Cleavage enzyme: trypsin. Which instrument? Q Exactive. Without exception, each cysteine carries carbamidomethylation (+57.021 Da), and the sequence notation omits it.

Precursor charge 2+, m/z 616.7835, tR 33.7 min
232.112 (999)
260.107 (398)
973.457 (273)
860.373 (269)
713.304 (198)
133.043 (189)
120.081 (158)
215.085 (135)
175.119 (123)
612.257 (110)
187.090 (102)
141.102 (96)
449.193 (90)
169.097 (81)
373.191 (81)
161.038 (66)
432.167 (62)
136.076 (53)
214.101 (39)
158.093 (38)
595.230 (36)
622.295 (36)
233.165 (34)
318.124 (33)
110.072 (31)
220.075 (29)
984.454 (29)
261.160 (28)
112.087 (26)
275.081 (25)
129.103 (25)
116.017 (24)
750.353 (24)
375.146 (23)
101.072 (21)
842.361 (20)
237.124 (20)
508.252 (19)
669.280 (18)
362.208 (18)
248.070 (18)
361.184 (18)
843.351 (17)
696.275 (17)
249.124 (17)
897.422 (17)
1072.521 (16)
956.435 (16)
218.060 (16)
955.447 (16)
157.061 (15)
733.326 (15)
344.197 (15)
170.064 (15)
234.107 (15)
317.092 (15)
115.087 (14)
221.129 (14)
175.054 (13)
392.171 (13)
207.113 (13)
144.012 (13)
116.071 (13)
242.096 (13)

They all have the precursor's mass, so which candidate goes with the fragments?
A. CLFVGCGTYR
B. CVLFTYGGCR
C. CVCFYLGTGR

Which one? B, CVLFTYGGCR.

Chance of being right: 99%
Interpreted peaks: y(1) 175.12, y(3) 392.17, y(4) 449.19, y(5) 612.26, y(6) 713.30, y(7) 860.37, y(8) 973.46, y(9) 1072.52, b(2) 260.11, b(3) 373.19, y(1)-NH3 158.09, y(2)-NH3 318.12, y(3)-NH3 375.15, y(4)-NH3 432.17, y(5)-NH3 595.23, y(6)-NH3 696.28, y(7)-H2O 842.36, y(7)-NH3 843.35, y(8)-H2O 955.45, y(8)-NH3 956.44, b(2)-H2O 242.10, a(1) 133.04, a(2) 232.11, internal GC 218.06, internal FT-CO 221.13, internal LF-CO 233.17, internal FT 249.12, internal LF 261.16, internal GGC 275.08, internal LFT-H2O 344.20, internal LFT 362.21, imm(R-NH3) 112.09, imm(F) 120.08, imm(Y) 136.08